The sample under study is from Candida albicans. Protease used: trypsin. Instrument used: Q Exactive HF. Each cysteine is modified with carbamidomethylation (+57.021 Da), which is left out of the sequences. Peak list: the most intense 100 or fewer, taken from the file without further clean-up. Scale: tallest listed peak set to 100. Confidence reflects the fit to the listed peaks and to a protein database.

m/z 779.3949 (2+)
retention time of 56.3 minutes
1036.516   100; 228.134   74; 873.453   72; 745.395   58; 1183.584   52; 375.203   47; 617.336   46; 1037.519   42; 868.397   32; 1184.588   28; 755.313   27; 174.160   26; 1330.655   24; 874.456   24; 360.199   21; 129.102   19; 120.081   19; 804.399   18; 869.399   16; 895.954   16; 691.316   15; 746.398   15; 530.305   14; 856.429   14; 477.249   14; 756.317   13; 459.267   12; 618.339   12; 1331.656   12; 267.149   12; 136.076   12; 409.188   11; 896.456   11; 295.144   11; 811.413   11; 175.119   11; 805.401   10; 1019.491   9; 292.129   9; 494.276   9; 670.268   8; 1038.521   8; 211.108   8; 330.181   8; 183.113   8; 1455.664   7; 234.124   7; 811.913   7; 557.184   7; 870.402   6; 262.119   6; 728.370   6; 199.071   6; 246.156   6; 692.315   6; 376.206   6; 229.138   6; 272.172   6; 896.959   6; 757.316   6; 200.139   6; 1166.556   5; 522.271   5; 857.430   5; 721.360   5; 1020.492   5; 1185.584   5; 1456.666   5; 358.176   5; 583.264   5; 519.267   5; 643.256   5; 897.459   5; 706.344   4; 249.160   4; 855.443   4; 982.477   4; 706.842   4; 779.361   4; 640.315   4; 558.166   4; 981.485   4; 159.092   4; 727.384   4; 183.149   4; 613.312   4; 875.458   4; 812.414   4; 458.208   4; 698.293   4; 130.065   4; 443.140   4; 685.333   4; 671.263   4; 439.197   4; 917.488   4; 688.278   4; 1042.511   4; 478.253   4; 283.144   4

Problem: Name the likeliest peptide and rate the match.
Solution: LNFFYQQSAVNAR - 0.99

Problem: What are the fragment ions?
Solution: 120.081 = Imm-F, 136.076 = Imm-Y, 175.119 = y1, 200.139 = a2, 211.108 = b2-NH3, 228.134 = b2, 229.138 = b2 iso1, 234.124 = int. NF-CO, 246.156 = y2, 262.119 = int. NF, 267.149 = int. FF-CO, 292.129 = int. YQ, 295.144 = int. FF, 358.176 = b3-NH3, 360.199 = y3, 375.203 = b3, 376.206 = b3 iso1, 409.188 = int. NFF, 439.197 = int. FYQ, 458.208 = int. FFY, 459.267 = y4, 494.276 = a4, 522.271 = b4, 530.305 = y5, 617.336 = y6, 618.339 = y6 iso1, 685.333 = b5, 727.384 = y7-H2O, 728.370 = y7-NH3, 745.395 = y7, 746.398 = y7 iso1, 855.443 = y8-H2O, 856.429 = y8-NH3, 857.430 = y8-NH3 iso1, 873.453 = y8, 874.456 = y8 iso1, 875.458 = y8 iso2, 1019.491 = y9-NH3, 1020.492 = y9-NH3 iso1, 1036.516 = y9, 1037.519 = y9 iso1, 1038.521 = y9 iso2, 1166.556 = y10-NH3, 1183.584 = y10, 1184.588 = y10 iso1, 1185.584 = y10 iso2, 1330.655 = y11, 1331.656 = y11 iso1

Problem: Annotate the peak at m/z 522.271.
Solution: The ion observed at m/z 522.271 is b4. It represents the first 4 residues (LNFF), charge 1+.

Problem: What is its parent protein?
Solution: Mitochondrial outer membrane protein porin (POR1, P83781), residues 112 to 124.

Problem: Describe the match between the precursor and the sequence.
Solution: +1.1 ppm, based on a calculated m/z of 779.3941.